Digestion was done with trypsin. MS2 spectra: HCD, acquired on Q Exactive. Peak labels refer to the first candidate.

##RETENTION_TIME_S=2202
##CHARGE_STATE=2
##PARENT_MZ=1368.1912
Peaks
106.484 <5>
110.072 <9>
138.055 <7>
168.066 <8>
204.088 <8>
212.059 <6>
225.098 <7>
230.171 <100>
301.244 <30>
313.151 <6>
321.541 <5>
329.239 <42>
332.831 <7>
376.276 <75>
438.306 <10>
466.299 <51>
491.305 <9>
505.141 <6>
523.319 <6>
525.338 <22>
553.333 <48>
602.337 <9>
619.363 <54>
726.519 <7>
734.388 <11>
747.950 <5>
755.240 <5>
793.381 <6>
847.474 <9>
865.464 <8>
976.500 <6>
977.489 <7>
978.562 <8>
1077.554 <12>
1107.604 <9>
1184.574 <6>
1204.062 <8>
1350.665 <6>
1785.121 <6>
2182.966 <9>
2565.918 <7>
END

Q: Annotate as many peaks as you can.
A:
- 230.171: intact tag
- 376.276: y1
- 619.363: y3
- 466.299: b2
- 553.333: b3
- 329.239: b1
- 301.244: a1
- 525.338: a3
- 1077.554: y7
- 734.388: y4
- 438.306: a2
- 1107.604: b9
- 110.072: immonium H
- 602.337: y3-NH3
- 847.474: y5
- 491.305: y2
- 865.464: b7
- 1204.062: y19^2
- 978.562: b8
- 225.098: int HS
- 313.151: int PSGA

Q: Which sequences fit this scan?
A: [+229.1629]-VHSPSGALEEC[+57.0215]YVTEIDQDK[+229.1629] (99%)

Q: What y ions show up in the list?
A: y1, y2, y3, y4, y5, y7 and y19.

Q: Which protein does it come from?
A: Filamin-A (FLNA, P21333), residues 2368 to 2387.

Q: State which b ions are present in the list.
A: b1, b2, b3, b7, b8 and b9.